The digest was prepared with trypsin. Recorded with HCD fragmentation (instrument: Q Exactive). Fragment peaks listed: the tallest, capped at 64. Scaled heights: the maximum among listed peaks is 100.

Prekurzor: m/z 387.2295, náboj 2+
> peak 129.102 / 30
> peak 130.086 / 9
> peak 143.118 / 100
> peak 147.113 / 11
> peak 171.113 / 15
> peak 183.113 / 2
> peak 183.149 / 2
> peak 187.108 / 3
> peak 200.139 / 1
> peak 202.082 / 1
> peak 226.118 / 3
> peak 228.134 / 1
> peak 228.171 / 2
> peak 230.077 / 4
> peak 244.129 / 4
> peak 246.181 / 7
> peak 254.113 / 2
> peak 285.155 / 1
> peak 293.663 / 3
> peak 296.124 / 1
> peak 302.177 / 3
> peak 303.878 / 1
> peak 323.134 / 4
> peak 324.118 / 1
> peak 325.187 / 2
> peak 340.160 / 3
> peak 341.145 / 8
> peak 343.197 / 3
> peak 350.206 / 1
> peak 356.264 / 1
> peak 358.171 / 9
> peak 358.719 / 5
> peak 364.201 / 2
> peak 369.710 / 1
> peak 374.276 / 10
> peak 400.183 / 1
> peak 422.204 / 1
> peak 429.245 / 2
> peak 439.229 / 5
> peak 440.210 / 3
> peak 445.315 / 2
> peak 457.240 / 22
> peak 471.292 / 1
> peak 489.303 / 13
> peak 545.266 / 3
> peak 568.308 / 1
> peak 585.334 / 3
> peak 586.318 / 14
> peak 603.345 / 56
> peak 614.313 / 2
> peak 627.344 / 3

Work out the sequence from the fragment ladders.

For precursor m/z 387.2295 and charge 2+: neutral mass 772.444 Da.

y series, C-terminal end first, starting from the mass of water plus a proton (19.018):
y1 147.113: +128.095 = K
y2 246.181: +99.068 = V
y3 374.276: +128.095 = K
y4 489.303: +115.027 = D
y5 603.345: +114.042 = N
The whole peptide (MH+) lies 170.11 above the last y ion, matching a gap that could be A + V, or G + L/I

From a start of one proton (1.007), the b ions read from the N-terminal end:
b2 171.113: +170.106 = a gap that could be A + V, or G + L/I
b3 285.155: +114.042 = N
b4 400.183: +115.028 = D
b6 627.344: +227.161 = a gap that could be K + V
From the last b ion up to MH+ less water: 128.10 = K

Sequence with mass gaps: [170.106]NDKVK.

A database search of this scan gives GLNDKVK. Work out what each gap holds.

GL accounts for the 170.106 gap (calc. 170.106).
Total: 772.444 Da calculated, 772.444 Da from the precursor.

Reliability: 99%
Fragment ions:
147.11	y1 +K
246.18	y2 +V
374.28	y3 +K
489.30	y4 +D
603.35	y5 +N
302.18	y5^2+
358.72	y6^2+ +L
171.11	b2 +GL
285.16	b3 +N
400.18	b4 +D
627.34	b6 +KV
129.10	y1-H2O
130.09	y1-NH3
228.17	y2-H2O
356.26	y3-H2O
471.29	y4-H2O
585.33	y5-H2O
586.32	y5-NH3
293.66	y5-NH3^2+
350.21	y6-NH3^2+
143.12	a2
200.14	int LN-CO
202.08	int ND-CO
228.13	int LN
230.08	int ND
244.13	int DK
343.20	int DKV
358.17	int NDK
457.24	int NDKV